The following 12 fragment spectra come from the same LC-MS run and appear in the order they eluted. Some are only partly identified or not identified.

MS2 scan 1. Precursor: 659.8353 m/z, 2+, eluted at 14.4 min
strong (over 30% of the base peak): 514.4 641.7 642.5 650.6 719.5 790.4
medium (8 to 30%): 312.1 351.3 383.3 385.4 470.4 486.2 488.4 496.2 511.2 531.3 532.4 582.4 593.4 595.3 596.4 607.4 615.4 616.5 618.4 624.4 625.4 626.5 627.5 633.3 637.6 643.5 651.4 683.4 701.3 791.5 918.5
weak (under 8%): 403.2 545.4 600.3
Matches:
  ESLAQATSQQQK (0.99)
Mods: none | Precursor error: +2.7 ppm | Organism: Magallana gigas | Residues whose order the peaks leave open: S2-A4, Q10-K12
Fragment assignments:
403.2  y3
531.3  y4
618.4  y5
719.5  y6
790.4  y7
918.5  y8
595.3  y11^2+
701.3  b7
312.1  b3-H2O
383.3  b4-H2O
511.2  b5-H2O
582.4  b6-H2O
683.4  b7-H2O
650.6  parent-H2O^2+
791.5  y7 M+1

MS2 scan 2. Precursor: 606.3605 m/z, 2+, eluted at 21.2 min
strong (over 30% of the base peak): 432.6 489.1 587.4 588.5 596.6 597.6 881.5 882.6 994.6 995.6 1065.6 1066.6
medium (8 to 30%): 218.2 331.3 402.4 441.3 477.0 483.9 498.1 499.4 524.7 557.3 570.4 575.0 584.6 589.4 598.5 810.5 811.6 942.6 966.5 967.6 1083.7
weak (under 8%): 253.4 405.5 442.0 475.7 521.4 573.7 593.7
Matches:
  LRENTPVAIAK (0.99)
Mods: none | Precursor error: +2.5 ppm | Residues whose order the peaks leave open: L1-R2, E3-T5, P6-V7
Fragment assignments:
218.2  y2
331.3  y3
402.4  y4
598.5  y6
942.6  y9
810.5  b7
881.5  b8
441.3  b8^2+
994.6  b9
498.1  b9^2+
1065.6  b10
253.4  b2-NH3
597.6  parent-H2O^2+
811.6  b7 M+1
882.6  b8 M+1
995.6  b9 M+1
1066.6  b10 M+1

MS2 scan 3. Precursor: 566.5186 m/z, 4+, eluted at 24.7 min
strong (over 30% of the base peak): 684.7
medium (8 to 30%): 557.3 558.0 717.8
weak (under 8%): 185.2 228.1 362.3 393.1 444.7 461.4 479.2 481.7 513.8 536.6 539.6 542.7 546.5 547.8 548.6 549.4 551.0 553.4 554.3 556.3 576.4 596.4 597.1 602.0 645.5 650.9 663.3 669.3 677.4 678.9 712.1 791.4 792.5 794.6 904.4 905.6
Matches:
  IVTM(ox)PVKGTEYHDGM(ox)NPEGR (0.85)
Mods: oxidation on M4 and oxidation on M15 | Precursor error: +1.9 ppm | Residues whose order the peaks leave open: T3-M4, V6-E10, Y11-R20
Fragment assignments:
596.4  y10^2+
684.7  y18^3+
717.8  y19^3+
461.4  b4
558.0  b5

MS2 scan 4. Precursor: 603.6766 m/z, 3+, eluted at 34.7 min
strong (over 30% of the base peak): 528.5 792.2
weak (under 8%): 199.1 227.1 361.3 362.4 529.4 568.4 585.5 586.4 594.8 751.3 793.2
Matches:
  IIPETGIATEKPQGVQK (0.60)
Fragment assignments:
792.2  y15^2+
528.5  y15^3+
227.1  b2
199.1  a2

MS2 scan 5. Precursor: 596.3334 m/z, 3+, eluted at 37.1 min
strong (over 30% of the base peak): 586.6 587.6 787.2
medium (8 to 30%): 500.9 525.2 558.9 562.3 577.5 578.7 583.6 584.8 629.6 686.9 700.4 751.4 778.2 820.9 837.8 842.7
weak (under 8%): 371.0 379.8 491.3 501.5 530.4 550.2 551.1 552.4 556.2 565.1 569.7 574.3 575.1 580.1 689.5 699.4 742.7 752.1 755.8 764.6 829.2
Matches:
  LTAEDKELEEKQLLK (0.99)
Mods: none | Precursor error: +3.3 ppm | Residues whose order the peaks leave open: D5-E7, L8-L14
Fragment assignments:
500.9  y8^2+
686.9  y11^2+
751.4  y12^2+
525.2  y13^3+
837.8  y14^2+
558.9  y14^3+
820.9  b14^2+
629.6  y10^2+ or y5
787.2  b7 or y13^2+

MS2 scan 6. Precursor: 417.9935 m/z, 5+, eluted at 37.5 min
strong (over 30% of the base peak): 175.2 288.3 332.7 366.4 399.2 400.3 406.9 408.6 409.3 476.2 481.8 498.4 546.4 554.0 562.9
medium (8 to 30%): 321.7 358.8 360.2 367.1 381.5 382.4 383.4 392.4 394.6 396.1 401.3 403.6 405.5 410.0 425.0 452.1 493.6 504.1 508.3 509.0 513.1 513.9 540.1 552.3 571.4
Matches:
  KEGGKFDAEEFEM(ox)HPYR (0.90)
Mods: oxidation on M13 | Precursor error: +2.4 ppm | Organism: Magallana gigas | Residues whose order the peaks leave open: K1-E9, F11-Y16
Fragment assignments:
175.2  y1
498.4  y7^2+
562.9  y8^2+
481.8  b9^2+
546.4  b10^2+

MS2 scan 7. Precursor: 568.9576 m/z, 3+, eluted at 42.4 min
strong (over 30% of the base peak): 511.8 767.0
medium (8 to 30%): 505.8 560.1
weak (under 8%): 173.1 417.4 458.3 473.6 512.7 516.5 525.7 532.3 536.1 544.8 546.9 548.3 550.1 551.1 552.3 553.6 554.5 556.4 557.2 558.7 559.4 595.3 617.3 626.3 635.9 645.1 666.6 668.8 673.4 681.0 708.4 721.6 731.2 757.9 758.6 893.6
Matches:
  TAPDFKIDEATVQNR (0.90)
Mods: none | Precursor error: +1.8 ppm | Organism: Magallana gigas | Residues whose order the peaks leave open: T1-A2, P3-V12, Q13-R15
Fragment assignments:
417.4  y3
767.0  y13^2+
511.8  y13^3+
645.1  b12^2+
505.8  y13-H2O^3+
635.9  b12-H2O^2+

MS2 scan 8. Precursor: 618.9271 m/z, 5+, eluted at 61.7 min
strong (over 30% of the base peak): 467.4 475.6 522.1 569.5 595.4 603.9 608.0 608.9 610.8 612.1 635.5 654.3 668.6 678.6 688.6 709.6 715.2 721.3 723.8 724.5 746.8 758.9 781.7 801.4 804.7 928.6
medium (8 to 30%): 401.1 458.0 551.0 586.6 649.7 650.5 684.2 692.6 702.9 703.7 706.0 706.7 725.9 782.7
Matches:
  QAAAHSDHLQEVLKVQEQELLQKYER (0.90)
Mods: none | Precursor error: +3.1 ppm | Residues whose order the peaks leave open: Q1-Q22, Y24-R26
Fragment assignments:
467.4  y3
595.4  y4

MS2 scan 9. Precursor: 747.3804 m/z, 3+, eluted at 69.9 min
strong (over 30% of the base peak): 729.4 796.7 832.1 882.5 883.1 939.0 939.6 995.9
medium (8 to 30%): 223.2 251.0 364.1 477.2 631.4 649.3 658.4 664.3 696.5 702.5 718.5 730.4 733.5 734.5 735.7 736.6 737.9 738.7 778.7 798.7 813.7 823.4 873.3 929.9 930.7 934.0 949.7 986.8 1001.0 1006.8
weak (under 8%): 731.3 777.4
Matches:
  SYLLTASTDTGLNLYDHLSR (0.90)
Mods: none | Precursor error: +3.3 ppm | Residues whose order the peaks leave open: S1-Y2, S7-T8, D9-R20
Fragment assignments:
702.5  y12^2+
796.7  y14^2+
832.1  y15^2+
882.5  y16^2+
939.0  y17^2+
995.9  y18^2+
664.3  y18^3+
251.0  b2
364.1  b3
477.2  b4
649.3  b6
631.4  b6-H2O
798.7  b15-H2O^2+
223.2  a2
718.5  b7-H2O or y19^3+

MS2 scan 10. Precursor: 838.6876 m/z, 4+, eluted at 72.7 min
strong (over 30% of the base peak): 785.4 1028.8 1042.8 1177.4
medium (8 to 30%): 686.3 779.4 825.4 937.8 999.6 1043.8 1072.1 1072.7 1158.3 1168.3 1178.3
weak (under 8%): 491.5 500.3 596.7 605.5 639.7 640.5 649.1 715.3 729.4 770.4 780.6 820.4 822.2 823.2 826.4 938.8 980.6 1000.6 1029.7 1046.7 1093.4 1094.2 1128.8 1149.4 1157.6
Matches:
  TIKGQLETQPLSPPLQKLEDFYM(ox)TDSISR (0.90)
Mods: oxidation on M23 | Precursor error: +4.3 ppm | Residues whose order the peaks leave open: T1-E7, T8-Q9, P13-Y22, M23-R29
Fragment assignments:
825.4  y7
1028.8  y17^2+
686.3  y17^3+
1072.1  y18^2+
1128.8  y19^2+
1177.4  y20^2+
785.4  y20^3+
770.4  b7
999.6  b9
605.5  b11^2+
649.1  b12^2+
1168.3  y20-H2O^2+
1042.8  b19-H2O^2+
826.4  y7 M+1
1000.6  b9 M+1

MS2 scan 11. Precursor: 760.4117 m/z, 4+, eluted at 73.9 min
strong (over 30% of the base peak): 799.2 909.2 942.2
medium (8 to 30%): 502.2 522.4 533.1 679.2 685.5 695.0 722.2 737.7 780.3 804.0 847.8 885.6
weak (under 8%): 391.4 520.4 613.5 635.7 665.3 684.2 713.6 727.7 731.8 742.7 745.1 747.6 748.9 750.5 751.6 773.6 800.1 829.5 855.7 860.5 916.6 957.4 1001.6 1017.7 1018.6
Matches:
  NTVALMAAGQPFKIPVTIEDASVYPHIR (0.99)
Mods: none | Precursor error: +3.9 ppm | Residues whose order the peaks leave open: N1-V3, A8-G9, P11-K13, P15-V23, P25-R28
Fragment assignments:
522.4  y4
685.5  y5
799.2  y14^2+
533.1  y14^3+
855.7  y15^2+
695.0  y18^3+
737.7  y19^3+
780.3  y21^3+
804.0  y22^3+
847.8  y23^3+
885.6  y24^3+
909.2  y25^3+
829.5  b9
957.4  b10
722.2  b14^2+
942.2  y26^3+ or y8

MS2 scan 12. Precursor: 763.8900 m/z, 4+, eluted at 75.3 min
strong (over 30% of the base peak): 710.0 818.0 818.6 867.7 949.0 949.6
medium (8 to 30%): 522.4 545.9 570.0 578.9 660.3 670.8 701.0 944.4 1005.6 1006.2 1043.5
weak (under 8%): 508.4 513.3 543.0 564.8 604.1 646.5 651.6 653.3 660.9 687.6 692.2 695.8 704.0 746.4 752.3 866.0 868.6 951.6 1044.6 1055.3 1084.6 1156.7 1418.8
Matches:
  LTHSGEDGFVLYVPSEYGLHVYETLVK (0.90)
Mods: none | Precursor error: +2.6 ppm | Residues whose order the peaks leave open: L1-F9, P14-V21, Y22-K27
Fragment assignments:
752.3  y6
818.0  y14^2+
545.9  y14^3+
867.7  y15^2+
949.0  y16^2+
1005.6  y17^2+
670.8  y17^3+
1055.3  y18^2+
704.0  y18^3+
944.4  b9
1043.5  b10
522.4  b10^2+
1156.7  b11
660.3  b12^2+
1418.8  b13
710.0  b13^2+
1084.6  y9-NH3
570.0  b11-H2O^2+
701.0  b13-H2O^2+
578.9  b11^2+ or y15^3+
1044.6  b10 M+1

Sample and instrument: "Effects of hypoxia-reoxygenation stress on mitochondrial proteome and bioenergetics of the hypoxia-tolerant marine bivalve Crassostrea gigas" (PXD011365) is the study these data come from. In terms of species, the sample is from Magallana gigas. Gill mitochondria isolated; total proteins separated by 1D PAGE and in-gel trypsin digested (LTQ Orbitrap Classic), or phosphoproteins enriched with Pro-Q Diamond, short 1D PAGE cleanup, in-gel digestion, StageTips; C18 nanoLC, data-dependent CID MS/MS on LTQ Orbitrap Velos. The sample: material: gill mitochondria. The digesting enzyme was trypsin. For these spectra the fragmentation method was CID. Fragments were measured at unit resolution, so match them within 0.5 m/z.